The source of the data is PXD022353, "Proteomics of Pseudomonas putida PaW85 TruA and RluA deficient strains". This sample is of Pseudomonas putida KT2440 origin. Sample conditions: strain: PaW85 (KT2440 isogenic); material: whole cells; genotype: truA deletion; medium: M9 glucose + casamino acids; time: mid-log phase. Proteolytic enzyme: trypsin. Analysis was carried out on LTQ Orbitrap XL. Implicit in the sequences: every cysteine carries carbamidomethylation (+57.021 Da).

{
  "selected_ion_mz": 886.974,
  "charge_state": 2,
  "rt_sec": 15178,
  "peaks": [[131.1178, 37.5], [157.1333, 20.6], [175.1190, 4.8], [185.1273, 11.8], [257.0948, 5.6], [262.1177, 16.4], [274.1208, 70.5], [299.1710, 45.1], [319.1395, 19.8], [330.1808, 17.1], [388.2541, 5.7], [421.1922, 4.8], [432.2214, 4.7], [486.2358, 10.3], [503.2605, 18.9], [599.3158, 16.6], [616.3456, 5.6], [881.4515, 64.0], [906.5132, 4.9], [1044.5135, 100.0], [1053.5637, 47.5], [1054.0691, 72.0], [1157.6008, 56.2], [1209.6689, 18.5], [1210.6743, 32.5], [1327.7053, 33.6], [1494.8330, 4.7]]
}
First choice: AINFGLIYGMSAFGLAK 99%
Mods: none
Molecular formula: C84H129N19O21S
Matched intensity: 57%
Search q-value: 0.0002
Protein match: DNA polymerase I (polA, Q88RK6)
Measured neutral mass: 1771.933 Da
Stretches of unproven order: A1-I2, G9-F13, G14-K17
Annotated peaks: y4 388.2541 | y9 881.4515 | y10 1044.5135 | y11 1157.6008 | y13 1327.7053 | b2 185.1273 | b3 299.1710 | b5 503.2605 | b6 616.3456 | y9-H2O(2+) 432.2214 | b5-NH3 486.2358 | b6-NH3 599.3158 | a2 157.1333 | int(NF) 262.1177 | int(NFG) 319.1395